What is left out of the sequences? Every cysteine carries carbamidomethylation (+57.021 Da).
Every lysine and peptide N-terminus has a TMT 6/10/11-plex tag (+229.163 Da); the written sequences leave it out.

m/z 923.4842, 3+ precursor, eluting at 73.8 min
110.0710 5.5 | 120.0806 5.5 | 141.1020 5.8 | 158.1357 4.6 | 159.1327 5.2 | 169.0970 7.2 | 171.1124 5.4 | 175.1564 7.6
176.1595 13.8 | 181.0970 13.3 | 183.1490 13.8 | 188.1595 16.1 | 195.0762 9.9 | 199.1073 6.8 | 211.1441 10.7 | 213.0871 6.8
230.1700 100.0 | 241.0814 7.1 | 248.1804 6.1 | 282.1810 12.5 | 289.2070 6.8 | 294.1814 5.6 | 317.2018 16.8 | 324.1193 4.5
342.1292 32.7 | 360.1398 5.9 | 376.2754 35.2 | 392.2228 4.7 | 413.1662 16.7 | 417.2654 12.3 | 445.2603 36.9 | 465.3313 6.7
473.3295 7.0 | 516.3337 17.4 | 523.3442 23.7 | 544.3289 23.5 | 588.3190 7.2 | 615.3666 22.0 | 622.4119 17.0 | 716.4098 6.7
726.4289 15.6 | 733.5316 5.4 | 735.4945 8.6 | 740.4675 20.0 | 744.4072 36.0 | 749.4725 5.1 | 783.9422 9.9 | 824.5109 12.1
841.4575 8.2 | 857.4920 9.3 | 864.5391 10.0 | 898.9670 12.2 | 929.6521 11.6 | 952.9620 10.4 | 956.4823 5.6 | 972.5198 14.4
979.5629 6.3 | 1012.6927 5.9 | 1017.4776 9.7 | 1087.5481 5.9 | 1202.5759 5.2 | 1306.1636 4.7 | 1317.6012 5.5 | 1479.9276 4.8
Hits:
- SQVAELN[Deamidated]DDDKDDEIVFK (prob. 0.99)
Molecular formula: C112[13C]12H197N24[15N]3O43; Calculated monoisotopic mass: 2767.4372 Da; Error: -2.3 ppm; Share of listed intensity explained: 62%; Bond coverage: 16 of 17; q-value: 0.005; Neutral mass: 2767.431 Da
Fragment assignments: imm. F (120.08) | internal-VA (171.11) | cleaved tag (230.17) | a1 (289.21) | b1 (317.20) | y1 (376.28) | a2 (417.27) | b2 (445.26) | a3 (516.33) | y2 (523.34) | b3 (544.33) | internal-DDK (588.32) | b4 (615.37) | y3 (622.41) | a5 (716.41) | y8++ (726.43) | y4 (735.49) | b5 (744.41) | y9++ (783.94) | y10++ (841.46) | b6 (857.49) | y5 (864.54) | y11++ (898.97) | b13++ (952.96) | y12++ (956.48) | b7 (972.52) | y6 (979.56) | b14++ (1017.48) | b8 (1087.55) | b9 (1202.58) | b10 (1317.60)

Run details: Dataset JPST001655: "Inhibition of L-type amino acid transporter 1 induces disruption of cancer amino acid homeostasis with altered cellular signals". Taxon: Homo sapiens. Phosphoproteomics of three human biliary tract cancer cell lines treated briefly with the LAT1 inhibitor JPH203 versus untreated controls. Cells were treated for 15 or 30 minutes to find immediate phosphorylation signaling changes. Enzyme: trypsin. Acquired on Q Exactive.